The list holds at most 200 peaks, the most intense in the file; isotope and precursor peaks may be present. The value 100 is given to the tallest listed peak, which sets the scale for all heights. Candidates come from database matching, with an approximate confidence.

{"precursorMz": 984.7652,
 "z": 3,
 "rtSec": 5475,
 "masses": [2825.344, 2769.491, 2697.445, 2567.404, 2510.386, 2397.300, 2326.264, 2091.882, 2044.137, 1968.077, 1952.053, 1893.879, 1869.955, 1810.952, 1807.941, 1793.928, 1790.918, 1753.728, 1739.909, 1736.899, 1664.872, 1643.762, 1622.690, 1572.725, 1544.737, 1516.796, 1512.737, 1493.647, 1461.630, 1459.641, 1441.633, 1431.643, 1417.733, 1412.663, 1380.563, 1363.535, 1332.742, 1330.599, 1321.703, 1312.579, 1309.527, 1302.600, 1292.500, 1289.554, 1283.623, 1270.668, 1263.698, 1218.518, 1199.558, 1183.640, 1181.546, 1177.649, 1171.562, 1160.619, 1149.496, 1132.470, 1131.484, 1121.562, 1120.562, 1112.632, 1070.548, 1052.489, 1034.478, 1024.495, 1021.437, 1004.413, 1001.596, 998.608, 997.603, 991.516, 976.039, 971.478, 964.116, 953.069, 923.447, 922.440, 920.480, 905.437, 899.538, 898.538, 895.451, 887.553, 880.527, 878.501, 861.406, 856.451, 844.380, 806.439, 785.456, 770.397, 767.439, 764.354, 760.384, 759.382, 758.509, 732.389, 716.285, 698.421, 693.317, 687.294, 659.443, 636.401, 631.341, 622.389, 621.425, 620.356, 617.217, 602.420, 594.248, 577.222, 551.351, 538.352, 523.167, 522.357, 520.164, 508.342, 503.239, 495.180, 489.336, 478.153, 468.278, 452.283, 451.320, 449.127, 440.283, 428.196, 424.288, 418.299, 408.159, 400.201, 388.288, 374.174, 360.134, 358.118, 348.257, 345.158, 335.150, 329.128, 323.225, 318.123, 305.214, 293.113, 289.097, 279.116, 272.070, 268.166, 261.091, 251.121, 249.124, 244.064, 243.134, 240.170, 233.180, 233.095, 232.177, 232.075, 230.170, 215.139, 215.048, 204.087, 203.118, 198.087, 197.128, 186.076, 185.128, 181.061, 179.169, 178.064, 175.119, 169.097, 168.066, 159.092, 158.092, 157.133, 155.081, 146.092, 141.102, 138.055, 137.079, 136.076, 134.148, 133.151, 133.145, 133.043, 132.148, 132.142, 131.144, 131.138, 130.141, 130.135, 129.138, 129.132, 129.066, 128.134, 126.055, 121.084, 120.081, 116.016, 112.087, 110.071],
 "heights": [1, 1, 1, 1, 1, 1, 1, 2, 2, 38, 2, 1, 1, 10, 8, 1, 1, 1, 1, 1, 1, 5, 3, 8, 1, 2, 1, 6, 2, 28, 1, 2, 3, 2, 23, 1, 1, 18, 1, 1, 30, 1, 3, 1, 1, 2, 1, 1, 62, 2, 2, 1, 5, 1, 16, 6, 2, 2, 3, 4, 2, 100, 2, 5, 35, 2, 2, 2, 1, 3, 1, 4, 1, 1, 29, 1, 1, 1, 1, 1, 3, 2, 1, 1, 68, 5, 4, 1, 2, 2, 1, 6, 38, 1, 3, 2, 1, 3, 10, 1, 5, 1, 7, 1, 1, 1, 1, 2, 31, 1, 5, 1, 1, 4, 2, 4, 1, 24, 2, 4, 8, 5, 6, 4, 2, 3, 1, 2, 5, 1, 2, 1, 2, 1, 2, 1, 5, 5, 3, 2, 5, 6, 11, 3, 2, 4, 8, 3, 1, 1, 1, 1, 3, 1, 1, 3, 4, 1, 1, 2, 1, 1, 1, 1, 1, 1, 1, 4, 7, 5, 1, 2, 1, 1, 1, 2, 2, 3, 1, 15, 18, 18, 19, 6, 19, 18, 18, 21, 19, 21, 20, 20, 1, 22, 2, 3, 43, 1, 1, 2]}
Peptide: [TMTpro]-YYEYEFMELAC[Carbamidomethyl]QC[Carbamidomethyl]PAVVC[Carbamidomethyl]C[Carbamidomethyl]R (99%)
Formula: C122[13C]7H191N29[15N]2O38S5; Bond coverage: 19 of 19; Residues whose order the peaks leave open: none
Matched peaks: 1052.489 [b5+] | 861.406 [y7+] | 1199.558 [b6+] | 120.081 [immonium F] | 760.384 [b3+] | 1021.437 [y8+] | 594.248 [y4+] | 1309.527 [y10+] | 923.447 [b4+] | 1459.641 [b8+] | 495.180 [y3+] | 1380.563 [y11+] | 128.134 [tag reporter] | 130.135 [tag reporter] | 131.138 [tag reporter] | 129.132 [tag reporter] | 129.138 [tag reporter] | 130.141 [tag reporter] | 133.145 [tag reporter] | 132.148 [tag reporter] | 133.151 [tag reporter] | 132.142 [tag reporter] | 134.148 [tag reporter] | 131.144 [tag reporter] | 1330.599 [b7+] | 1149.496 [y9+] | 136.076 [immonium Y] | 289.097 [internal C[Carbamidomethyl]Q] | 693.317 [y5+] | 1572.725 [b9+] | 261.091 [internal ME] | 468.278 [b1+] | 631.341 [b2+] | 175.119 [y1+] | 1493.647 [y12+] | 1132.470 [y9-NH3+] | 293.113 [internal YE] | 133.043 [immonium C(cam)] | 764.354 [y6+] | 335.150 [y2+] | 169.097 [internal PA] | 305.214 [tag ion] | 1024.495 [a5+] | 408.159 [internal EFM] | 329.128 [internal C[Carbamidomethyl]PA] | 1643.762 [b10+] | 1171.562 [a6+] | 449.127 [internal C[Carbamidomethyl]QC[Carbamidomethyl]] | 478.153 [y3-NH3+] | 268.166 [internal PAV] | 844.380 [y7-NH3+] | 251.121 [internal FM-CO] | 1622.690 [y13+] | 279.116 [internal FM] | 428.196 [internal C[Carbamidomethyl]PAV] | 1292.500 [y10-NH3+] | 232.075 [internal AC[Carbamidomethyl]] | 895.451 [a4+] | 121.084 [immonium F iso1] | 318.123 [y2-NH3+] | 1431.643 [a8+] | 360.134 [internal AC[Carbamidomethyl]Q] | 1181.546 [b6-H2O+] | 141.102 [internal PA-CO] | 2091.882 [b13+] | 732.389 [a3+] | 440.283 [a1+] | 1004.413 [y8-NH3+] | 1034.478 [b5-H2O+] | 520.164 [internal AC[Carbamidomethyl]QC[Carbamidomethyl]] | 215.139 [internal EL-CO] | 1363.535 [y11-NH3+] | 1312.579 [b7-H2O+] | 577.222 [y4-NH3+] | 1441.633 [b8-H2O+] | 137.079 [immonium Y iso1] | 345.158 [internal LAC[Carbamidomethyl]] | 243.134 [internal EL] | 233.095 [internal ME-CO] | 1753.728 [y14+] | 374.174 [internal MEL] | 158.092 [y1-NH3+] | 1544.737 [a9+] | 905.437 [b4-H2O+] | 687.294 [internal PAVVC[Carbamidomethyl]C[Carbamidomethyl]] | 1302.600 [a7+] | 185.128 [internal LA] | 157.133 [internal LA-CO] | 112.087 [immonium R-NH3]

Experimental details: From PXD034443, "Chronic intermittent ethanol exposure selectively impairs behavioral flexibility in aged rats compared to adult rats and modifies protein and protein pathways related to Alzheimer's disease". Sample organism: Rattus norvegicus. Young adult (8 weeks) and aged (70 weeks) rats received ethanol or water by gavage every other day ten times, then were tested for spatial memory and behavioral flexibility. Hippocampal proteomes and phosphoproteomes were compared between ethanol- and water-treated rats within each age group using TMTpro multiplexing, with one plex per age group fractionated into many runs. The sample: material: hippocampus; time: aged (70 weeks old at start); tmt mix: ethanol gavage and water gavage rats; fraction: 22. The digesting enzyme was trypsin. The experiment used Q Exactive HF as its mass spectrometer.